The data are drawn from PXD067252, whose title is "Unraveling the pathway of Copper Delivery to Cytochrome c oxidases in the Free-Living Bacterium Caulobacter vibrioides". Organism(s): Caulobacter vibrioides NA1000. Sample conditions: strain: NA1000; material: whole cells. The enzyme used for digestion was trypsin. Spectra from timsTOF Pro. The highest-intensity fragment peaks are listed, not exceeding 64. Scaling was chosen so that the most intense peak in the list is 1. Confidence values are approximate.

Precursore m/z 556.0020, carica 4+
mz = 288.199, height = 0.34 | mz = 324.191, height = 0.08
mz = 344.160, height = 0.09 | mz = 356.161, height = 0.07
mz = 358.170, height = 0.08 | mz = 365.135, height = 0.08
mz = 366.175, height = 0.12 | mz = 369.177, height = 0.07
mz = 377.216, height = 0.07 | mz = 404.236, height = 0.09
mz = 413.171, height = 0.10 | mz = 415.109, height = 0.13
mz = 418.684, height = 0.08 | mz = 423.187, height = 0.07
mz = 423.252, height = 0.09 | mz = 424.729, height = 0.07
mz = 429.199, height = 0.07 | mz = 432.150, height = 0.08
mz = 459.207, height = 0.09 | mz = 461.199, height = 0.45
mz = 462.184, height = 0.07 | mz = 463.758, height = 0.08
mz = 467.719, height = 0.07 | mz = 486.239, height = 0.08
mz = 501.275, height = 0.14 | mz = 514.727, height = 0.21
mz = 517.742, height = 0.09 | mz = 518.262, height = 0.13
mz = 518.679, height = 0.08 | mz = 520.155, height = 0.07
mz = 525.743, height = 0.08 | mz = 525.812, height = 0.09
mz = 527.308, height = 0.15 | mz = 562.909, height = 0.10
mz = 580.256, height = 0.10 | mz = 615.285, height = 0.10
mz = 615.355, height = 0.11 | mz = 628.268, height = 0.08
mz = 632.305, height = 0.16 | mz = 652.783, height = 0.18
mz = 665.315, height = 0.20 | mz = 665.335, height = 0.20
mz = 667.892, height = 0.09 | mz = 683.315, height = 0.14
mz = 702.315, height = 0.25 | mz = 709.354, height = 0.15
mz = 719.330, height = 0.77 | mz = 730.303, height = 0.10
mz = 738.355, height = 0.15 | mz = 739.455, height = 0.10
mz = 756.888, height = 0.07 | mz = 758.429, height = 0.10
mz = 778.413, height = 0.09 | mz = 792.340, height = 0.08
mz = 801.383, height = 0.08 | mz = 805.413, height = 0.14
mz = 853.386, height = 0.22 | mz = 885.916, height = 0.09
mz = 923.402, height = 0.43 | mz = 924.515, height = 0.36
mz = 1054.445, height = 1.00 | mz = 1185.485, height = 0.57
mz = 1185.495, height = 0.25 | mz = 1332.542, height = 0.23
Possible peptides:
1) TYHATHPDMMFAVSNDDLR 0.99
Modifications: none
Monoisotopic mass: 2219.9728 Da
Mass error: +2.7 ppm
Protein match: 4-deoxy-L-threo-5-hexosulose-uronate ketol-isomerase (kduI, B8H5V5)
Protein's organism: Caulobacter vibrioides
Residues whose order the peaks leave open: T1-H6, P7-D8, A12-V13, L18-R19
Assignments:
y2 288.199
b6(2+) 356.161
y4 518.262
y5-NH3 615.285
y5 632.305
y6-NH3 702.315
y6 719.330
y7-NH3 801.383
b8 923.402
b9 1054.445
b10 1185.485
b11 1332.542